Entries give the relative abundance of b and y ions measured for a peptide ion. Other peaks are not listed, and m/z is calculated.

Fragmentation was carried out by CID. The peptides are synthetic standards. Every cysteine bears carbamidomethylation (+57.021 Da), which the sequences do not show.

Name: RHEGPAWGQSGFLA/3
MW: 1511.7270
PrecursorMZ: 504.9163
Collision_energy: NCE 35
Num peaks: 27
203.139 4 y2
212.109 1 b3^2
240.619 1 b4^2
289.146 1 b5^2
294.167 1 b2
324.664 1 b6^2
350.207 1 y3
407.229 1 y4
417.704 2 b7^2
423.210 1 b3
446.215 1 b8^2
480.231 1 b4
494.261 1 y5
510.244 1 b9^2
553.760 1 b10^2
577.284 1 b5
582.271 3 b11^2
622.320 1 y6
648.321 1 b6
655.805 94 b12^2
679.341 1 y7
712.347 100 b13^2
834.401 1 b7
865.420 1 y8
891.422 1 b8
1106.513 1 b10
1310.603 1 b12

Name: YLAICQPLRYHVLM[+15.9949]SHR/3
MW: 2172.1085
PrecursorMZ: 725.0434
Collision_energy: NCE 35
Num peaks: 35
277.155 10 b2
312.178 2 y2
330.168 1 y5^2
348.192 7 b3
399.210 2 y3
448.232 2 y7^2
461.276 5 b4
546.245 6 y4
558.305 3 b9^2
621.307 4 b5
639.837 4 b10^2
659.329 23 y5
664.356 7 y10^2
708.366 25 b11^2
712.883 23 y11^2
749.365 3 b6
757.900 23 b12^2
758.398 23 y6
776.912 8 y12^2
846.418 2 b7
856.927 54 y13^2
887.960 10 b14^2
895.457 5 y7
913.469 29 y14^2
931.476 3 b15^2
948.988 100 y15^2
959.502 5 b8
1000.006 6 b16^2
1005.530 6 y16^2
1058.520 3 y8
1115.603 2 b9
1214.621 1 y9
1278.666 1 b10
1415.725 1 b11
1627.878 1 b13

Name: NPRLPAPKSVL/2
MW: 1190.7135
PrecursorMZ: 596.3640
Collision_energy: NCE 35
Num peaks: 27
212.103 1 b2
231.170 2 y2
272.179 2 y5^2
318.202 3 y3
325.193 1 b6^2
356.224 1 y7^2
368.204 7 b3
373.719 6 b7^2
437.767 11 b8^2
446.297 7 y4
481.283 53 b9^2
481.288 53 b4
490.816 6 y9^2
530.817 80 b10^2
539.343 22 y10^2
543.350 31 y5
578.341 100 b5
614.387 3 y6
649.378 60 b6
711.440 6 y7
746.431 3 b7
824.524 3 y8
874.526 13 b8
961.558 1 b9
980.625 1 y9
1060.626 3 b10
1077.678 1 y10

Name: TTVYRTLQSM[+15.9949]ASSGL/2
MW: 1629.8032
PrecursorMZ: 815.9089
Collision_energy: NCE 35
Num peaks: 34
276.155 3 y3
302.171 1 b3
363.187 7 y4
418.237 1 b7^2
434.225 10 y5
465.234 1 b4
482.267 1 b8^2
525.783 1 b9^2
581.260 10 y6
599.300 5 b10^2
621.336 20 b5
634.819 19 b11^2
665.327 4 y12^2
668.292 51 y7
678.335 17 b12^2
714.861 6 y13^2
721.851 21 b13^2
722.383 21 b6
750.362 11 b14^2
765.385 1 y14^2
796.351 20 y8
835.467 38 b7
909.435 5 y9
963.526 100 b8
1010.482 13 y10
1050.558 17 b9
1166.583 6 y11
1197.593 26 b10
1268.630 34 b11
1329.647 6 y12
1355.662 15 b12
1428.715 1 y13
1442.694 1 b13
1499.716 1 b14

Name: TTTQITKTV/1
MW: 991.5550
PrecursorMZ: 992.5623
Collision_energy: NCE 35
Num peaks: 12
304.150 1 b3
347.229 4 y3
432.209 8 b4
448.277 13 y4
545.293 26 b5
561.361 5 y5
646.341 24 b6
689.419 2 y6
774.436 24 b7
790.467 8 y7
875.483 100 b8
891.515 1 y8

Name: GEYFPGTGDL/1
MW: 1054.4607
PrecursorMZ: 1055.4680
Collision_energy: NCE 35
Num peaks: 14
304.150 1 y3
350.135 1 b3
405.198 1 y4
462.219 1 y5
497.203 2 b4
559.272 100 y6
594.256 1 b5
651.277 1 b6
706.341 23 y7
752.325 6 b7
809.346 3 b8
869.404 5 y8
924.373 5 b9
998.447 1 y9

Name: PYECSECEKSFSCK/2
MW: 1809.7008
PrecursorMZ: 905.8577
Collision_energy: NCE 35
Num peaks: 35
261.123 7 b2
307.143 16 y2
390.166 29 b3
394.175 38 y3
443.210 1 y7^2
523.226 9 y8^2
541.244 29 y4
550.197 30 b4
587.747 2 y9^2
592.223 7 b9^2
628.276 100 y5
631.263 5 y10^2
635.739 4 b10^2
637.229 10 b5
709.274 1 b11^2
711.278 38 y11^2
752.790 4 b12^2
756.371 63 y6
775.800 96 y12^2
832.805 10 b13^2
857.331 78 y13^2
885.413 32 y7
926.302 10 b7
1045.444 78 y8
1055.344 49 b8
1174.487 33 y9
1183.439 55 b9
1261.519 65 y10
1270.471 21 b10
1417.540 37 b11
1421.549 67 y11
1504.572 23 b12
1550.592 28 y12
1664.603 6 b13
1713.655 3 y13

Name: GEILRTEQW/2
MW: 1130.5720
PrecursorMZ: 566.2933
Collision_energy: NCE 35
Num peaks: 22
187.071 5 b2
205.097 29 y1
285.174 1 b5^2
300.155 17 b3
333.156 21 y2
360.177 1 y5^2
400.219 1 b7^2
413.239 9 b4
416.719 29 y6^2
462.198 4 y3
464.248 28 b8^2
473.261 49 y7^2
537.783 3 y8^2
563.246 1 y4
569.341 1 b5
670.388 8 b6
719.347 27 y5
799.431 39 b7
832.431 25 y6
927.489 100 b8
945.515 10 y7
1074.558 1 y8